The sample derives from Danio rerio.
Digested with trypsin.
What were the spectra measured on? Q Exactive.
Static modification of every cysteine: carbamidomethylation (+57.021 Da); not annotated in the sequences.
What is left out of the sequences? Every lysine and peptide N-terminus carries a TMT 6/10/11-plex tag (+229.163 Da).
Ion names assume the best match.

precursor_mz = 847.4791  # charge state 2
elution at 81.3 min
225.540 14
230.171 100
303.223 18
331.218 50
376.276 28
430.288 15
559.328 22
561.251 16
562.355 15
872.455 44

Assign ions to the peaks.
- y1, 376.276
- y2, 562.355
- b1, 331.218
- b2, 430.288
- b3, 559.328
- b6, 872.455
- a1, 303.223
- cleaved tag, 230.171

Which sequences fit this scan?
TVEPTDLFWK
How sure: high

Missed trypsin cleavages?
Missed sites: 0.

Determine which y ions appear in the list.
y1 and y2.